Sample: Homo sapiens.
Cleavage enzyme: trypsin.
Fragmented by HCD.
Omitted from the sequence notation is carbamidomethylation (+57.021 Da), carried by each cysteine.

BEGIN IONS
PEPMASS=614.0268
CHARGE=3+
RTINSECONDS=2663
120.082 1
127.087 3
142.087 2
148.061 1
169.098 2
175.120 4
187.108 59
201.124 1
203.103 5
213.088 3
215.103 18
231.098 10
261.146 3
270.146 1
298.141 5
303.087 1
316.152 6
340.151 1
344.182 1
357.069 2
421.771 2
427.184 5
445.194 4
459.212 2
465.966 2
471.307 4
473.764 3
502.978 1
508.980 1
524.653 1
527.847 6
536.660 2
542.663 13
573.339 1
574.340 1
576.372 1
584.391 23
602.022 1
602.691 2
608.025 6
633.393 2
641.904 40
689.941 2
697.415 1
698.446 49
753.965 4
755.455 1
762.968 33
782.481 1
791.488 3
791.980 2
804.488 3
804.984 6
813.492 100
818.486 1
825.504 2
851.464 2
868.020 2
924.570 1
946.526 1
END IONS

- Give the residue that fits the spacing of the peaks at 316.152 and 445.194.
  The gap comes to 129.042. The residue that fits is glutamate (E), residue mass 129.043.

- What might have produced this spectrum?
  * DVTEIDILVKNRGVLR	almost certain, 99%

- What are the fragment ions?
  175.120 -> y1, 187.108 -> a2, 201.124 -> VT internal, 203.103 -> TE-CO internal, 213.088 -> TE-H2O internal, 215.103 -> b2, 231.098 -> TE internal, 298.141 -> b3-H2O, 316.152 -> b3, 344.182 -> TEI internal, 421.771 -> y7^2, 427.184 -> b4-H2O, 445.194 -> b4, 459.212 -> TEID internal, 471.307 -> y8^2, 508.980 -> y13^3, 527.847 -> y9^2, 542.663 -> y14^3, 584.391 -> y10^2, 608.025 -> precursor-H2O^3, 633.393 -> y11-NH3^2, 641.904 -> y11^2, 697.415 -> y6-NH3, 698.446 -> y12^2, 753.965 -> y13-H2O^2, 762.968 -> y13^2, 804.488 -> y14-H2O^2, 804.984 -> y14-NH3^2, 813.492 -> y14^2, 825.504 -> y7-NH3, 924.570 -> y8-NH3